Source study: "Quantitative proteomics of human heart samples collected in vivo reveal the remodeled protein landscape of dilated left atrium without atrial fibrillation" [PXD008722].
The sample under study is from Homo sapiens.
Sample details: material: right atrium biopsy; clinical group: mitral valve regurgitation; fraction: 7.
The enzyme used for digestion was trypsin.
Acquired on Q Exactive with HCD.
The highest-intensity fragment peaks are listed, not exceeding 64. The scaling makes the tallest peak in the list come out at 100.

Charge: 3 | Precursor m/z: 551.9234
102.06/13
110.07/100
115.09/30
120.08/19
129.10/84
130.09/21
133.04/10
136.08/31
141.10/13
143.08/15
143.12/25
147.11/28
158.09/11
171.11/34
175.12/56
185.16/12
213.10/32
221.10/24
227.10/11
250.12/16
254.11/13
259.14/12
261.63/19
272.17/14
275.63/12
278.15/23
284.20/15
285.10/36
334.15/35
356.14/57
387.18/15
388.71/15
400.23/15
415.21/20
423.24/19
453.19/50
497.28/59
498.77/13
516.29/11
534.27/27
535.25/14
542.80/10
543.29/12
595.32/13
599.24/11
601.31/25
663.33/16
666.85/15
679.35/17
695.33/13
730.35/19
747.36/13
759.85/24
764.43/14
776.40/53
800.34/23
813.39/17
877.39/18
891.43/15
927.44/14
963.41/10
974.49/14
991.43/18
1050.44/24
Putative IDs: {"M[+15.9949]HAPPINM[+15.9949]ESVHMK": "99%"}
Mods: oxidation on M1 and oxidation on M8 | Elemental formula: C69H112N20O21S3 | Monoisotopic mass: 1652.7473 Da | Error: +0.6 ppm | Matched intensity: 41% | Cleavages seen: 11 of 13 | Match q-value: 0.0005 | Protein match: Coatomer subunit delta (ARCN1, P48444)
Fragment annotation: {"y1": 147.11, "y2": 278.15, "y3": 415.21, "y5": 601.31, "y6": 730.35, "y7": 877.39, "y8": 991.43, "b2": 285.10, "b3": 356.14, "b4": 453.19, "b4++": 227.10, "b5++": 275.63, "b6": 663.33, "y1-H2O": 129.10, "y1-NH3": 130.09, "y7-CH4SO": 813.39, "y8-CH4SO": 927.44, "b2-CH4SO": 221.10, "immonium E": 102.06, "immonium H": 110.07}